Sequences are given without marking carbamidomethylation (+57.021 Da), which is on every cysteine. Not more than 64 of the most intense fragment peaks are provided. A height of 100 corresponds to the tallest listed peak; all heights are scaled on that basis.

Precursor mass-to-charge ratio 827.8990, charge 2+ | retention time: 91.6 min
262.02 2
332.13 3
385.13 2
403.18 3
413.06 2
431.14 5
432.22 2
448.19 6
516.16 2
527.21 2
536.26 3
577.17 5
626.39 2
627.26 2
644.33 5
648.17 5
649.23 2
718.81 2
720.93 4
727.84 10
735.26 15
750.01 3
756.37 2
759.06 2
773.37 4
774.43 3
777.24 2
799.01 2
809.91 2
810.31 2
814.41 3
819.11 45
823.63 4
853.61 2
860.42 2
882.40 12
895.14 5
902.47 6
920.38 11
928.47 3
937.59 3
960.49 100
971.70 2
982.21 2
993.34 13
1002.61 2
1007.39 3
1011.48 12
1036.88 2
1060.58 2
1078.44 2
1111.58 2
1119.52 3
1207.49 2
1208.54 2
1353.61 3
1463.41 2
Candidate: SLTDQVEFSAEDASR
How sure: firm
Other contenders: -
Mods: none
Molecular formula: C68H107N19O29
Precursor mass error: +21.3 ppm
Backbone bonds with an ion: 9 of 14
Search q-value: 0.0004
Protein match: 2-isopropylmalate synthase (leuA, S7U726)
Protein's organism: Desulfococcus multivorans
Peak annotations:
- 262.02: y2
- 448.19: y4
- 577.17: y5
- 648.17: y6
- 735.26: y7
- 882.40: y8
- 1011.48: y9
- 1353.61: y12
- 727.84: y13²⁺
- 644.33: b6
- 773.37: b7
- 920.38: b8
- 1007.39: b9
- 1078.44: b10
- 1207.49: b11
- 431.14: y4-NH3
- 993.34: y9-H2O
- 527.21: b5-H2O
- 627.26: b6-NH3
- 756.37: b7-NH3
- 902.47: b8-H2O
- 819.11: parent-H2O²⁺
- 649.23: y6+i

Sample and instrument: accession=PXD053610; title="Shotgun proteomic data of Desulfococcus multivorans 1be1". The sample was obtained from Desulfococcus multivorans DSM 2059. Sample details: strain: 1be1 (DSM 2059); material: cells; extract: whole-cell lysate, tryptic digest (soluble proteins, shotgun). Peptides were generated by digestion with trypsin. The mass spectrometer was Bruker Daltonics amaZon series. Fragment m/z values are accurate only to about 0.5.